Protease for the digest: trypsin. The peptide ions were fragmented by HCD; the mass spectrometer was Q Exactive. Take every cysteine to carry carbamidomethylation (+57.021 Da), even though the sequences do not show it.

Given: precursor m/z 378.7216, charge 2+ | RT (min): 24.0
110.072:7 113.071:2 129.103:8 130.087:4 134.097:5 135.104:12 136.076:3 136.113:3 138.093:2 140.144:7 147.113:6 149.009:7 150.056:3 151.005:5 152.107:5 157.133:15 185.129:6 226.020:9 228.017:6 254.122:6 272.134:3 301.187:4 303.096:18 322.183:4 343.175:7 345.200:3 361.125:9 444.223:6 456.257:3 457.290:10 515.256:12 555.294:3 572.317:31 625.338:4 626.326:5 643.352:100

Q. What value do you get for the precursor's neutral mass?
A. Using (m/z − 1.00728) × 2, the mass is 755.429 Da.

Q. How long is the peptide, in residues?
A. Residues: 7.

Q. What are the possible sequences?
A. IADRPGK - very strong, 99%

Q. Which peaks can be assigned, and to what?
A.
129.103 → y1-H2O
130.087 → y1-NH3
147.113 → y1
157.133 → a2
185.129 → b2
272.134 → int DR
301.187 → y3
322.183 → y6++
343.175 → int ADR
456.257 → b4
457.290 → y4
555.294 → y5-NH3
572.317 → y5
625.338 → y6-H2O
626.326 → y6-NH3
643.352 → y6

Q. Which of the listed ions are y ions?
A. y1, y3, y4, y5 and y6.

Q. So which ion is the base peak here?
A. The ion y6 gives the peak at m/z 643.352; it corresponds to the last 6 residues (ADRPGK), charge 1+.